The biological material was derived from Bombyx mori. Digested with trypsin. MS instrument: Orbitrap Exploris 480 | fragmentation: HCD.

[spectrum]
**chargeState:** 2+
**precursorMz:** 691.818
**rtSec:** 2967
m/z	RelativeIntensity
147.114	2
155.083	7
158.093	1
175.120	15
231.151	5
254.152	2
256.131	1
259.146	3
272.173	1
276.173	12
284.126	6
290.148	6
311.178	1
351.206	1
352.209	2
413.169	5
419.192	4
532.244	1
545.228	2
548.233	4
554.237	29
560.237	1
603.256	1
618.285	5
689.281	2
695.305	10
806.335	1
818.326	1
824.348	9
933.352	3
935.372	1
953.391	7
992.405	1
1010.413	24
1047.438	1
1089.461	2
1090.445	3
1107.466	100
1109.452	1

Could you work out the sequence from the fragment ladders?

In neutral form, the 2+ precursor at m/z 691.818 has a mass of 1381.621 Da.

y ladder as read from the C-terminus, with water plus a proton (19.018) as the base:
y1 175.120: +156.102 = R
y2 290.148: +115.028 = D
y3 419.192: +129.044 = E
y4 548.233: +129.041 = E
y5 695.305: +147.072 = F
y6 824.348: +129.043 = E
y7 953.391: +129.043 = E
y8 1010.413: +57.022 = G
y9 1107.466: +97.053 = P
End of the y ladder to MH+: 275.16 = a gap that fits F + K (order open)

These singly charged ions give only part of the sequence: <gap 275.16>PGEEFEEDR.

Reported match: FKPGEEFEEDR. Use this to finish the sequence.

- FK: calculated 275.163, observed 275.16
The peptide's calculated mass is 1381.615 Da.

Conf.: 99%
Peak identities: y1 175.120; y2 290.148; y3 419.192; y4 548.233; y5 695.305; y6 824.348; y7 953.391; y8 1010.413; y9 1107.466; y9^2 554.237; y10^2 618.285; b2 276.173; y1-17 158.093; y6-18 806.335; y7-18 935.372; y8-18 992.405; y9-18 1089.461; y9-17 1090.445; y9-18^2 545.228; b2-17 259.146; int(PG) 155.083; int(PGE) 284.126; int(PGEE) 413.169; int(PGEEF) 560.237; int(PGEEFE) 689.281